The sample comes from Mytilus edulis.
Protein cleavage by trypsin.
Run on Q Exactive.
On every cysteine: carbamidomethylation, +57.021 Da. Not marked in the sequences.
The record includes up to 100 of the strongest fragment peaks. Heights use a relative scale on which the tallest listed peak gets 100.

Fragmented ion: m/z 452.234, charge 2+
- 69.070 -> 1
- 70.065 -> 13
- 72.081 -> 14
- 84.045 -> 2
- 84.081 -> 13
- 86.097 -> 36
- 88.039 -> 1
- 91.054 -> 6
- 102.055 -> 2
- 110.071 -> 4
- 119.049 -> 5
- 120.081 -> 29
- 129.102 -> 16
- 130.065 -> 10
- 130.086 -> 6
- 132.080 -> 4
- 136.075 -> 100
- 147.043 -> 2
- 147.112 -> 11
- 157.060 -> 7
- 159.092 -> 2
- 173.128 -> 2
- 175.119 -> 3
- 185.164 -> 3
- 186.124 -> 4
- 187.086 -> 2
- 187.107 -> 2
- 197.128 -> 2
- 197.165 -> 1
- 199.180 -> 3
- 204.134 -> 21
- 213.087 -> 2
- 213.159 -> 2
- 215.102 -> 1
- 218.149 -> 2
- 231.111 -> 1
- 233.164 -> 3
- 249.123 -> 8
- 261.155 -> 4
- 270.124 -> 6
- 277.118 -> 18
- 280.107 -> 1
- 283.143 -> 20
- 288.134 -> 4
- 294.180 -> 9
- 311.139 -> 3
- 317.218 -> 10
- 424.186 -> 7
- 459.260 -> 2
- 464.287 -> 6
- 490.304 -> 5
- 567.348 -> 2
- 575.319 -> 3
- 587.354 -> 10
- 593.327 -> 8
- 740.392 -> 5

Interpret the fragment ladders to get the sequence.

Precursor m/z = 452.234, charge = 2+, neutral mass = 902.453 Da.

y series, C-terminal end first, starting from the mass of water plus a proton (19.018):
y1 147.112: +128.094 = K
y2 204.134: +57.022 = G
y3 317.218: +113.084 = L/I
y4 464.287: +147.069 = F
y5 593.327: +129.040 = E
y6 740.392: +147.065 = F
Step from the last y ion to MH+: 163.07 = Y

The peptide YFEFIGK is the match, with a theoretical mass of 902.454 Da. Note that the steps do not separate L from I.

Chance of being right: 99%
Annotated peaks:
imm E-H2O 84.045
imm K-NH3 84.081
imm L/I 86.097
imm E 102.055
imm F 120.081
y1-H2O 129.102
y1-NH3 130.086
imm Y 136.075
y1 147.112
y2-H2O 186.124
y2-NH3 187.107
y2 204.134
internal-FE-CO 249.123
internal-FE 277.118
a2 283.143
b2 311.139
y3 317.218
internal-FEF 424.186
y4 464.287
y5-H2O 575.319
y5 593.327
y6 740.392